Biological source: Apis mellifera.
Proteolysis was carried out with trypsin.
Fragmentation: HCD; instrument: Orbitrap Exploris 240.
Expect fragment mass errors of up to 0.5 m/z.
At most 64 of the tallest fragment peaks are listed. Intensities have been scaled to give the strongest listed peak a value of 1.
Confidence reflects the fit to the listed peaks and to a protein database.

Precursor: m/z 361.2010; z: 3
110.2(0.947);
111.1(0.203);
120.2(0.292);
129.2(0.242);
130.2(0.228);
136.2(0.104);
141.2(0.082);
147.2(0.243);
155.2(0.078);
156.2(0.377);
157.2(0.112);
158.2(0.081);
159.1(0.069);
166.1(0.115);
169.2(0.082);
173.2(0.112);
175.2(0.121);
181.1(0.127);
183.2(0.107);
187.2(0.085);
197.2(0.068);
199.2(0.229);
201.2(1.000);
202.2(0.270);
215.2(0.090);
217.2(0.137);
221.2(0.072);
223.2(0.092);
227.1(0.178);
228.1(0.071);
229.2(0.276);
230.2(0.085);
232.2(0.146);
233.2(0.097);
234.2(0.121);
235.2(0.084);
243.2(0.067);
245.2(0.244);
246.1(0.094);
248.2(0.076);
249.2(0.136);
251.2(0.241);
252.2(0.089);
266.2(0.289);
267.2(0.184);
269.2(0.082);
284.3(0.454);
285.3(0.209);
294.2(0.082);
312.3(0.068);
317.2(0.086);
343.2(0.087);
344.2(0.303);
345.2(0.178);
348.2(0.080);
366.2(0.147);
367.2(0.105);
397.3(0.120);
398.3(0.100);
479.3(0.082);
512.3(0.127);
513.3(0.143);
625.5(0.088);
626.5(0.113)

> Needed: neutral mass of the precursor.
Applying (m/z − 1.00728) × 3 yields 1080.581 Da.

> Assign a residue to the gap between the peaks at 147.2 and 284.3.
A residue mass of 137.1, that of histidine (H), matches the observed gap of 137.1.

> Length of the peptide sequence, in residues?
It has 9 residues.

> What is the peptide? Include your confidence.
VEDILDIHK
Confidence: 99%

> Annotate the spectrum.
110.2: immonium H, 147.2: y1, 201.2: a2, 229.2: b2 or b4^2, 284.3: y2, 343.2: b6^2, 344.2: b3, 397.3: y3, 512.3: y4, 625.5: y5

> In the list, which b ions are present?
b3 and b6.

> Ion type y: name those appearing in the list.
y1, y2, y3, y4 and y5.

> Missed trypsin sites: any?
No.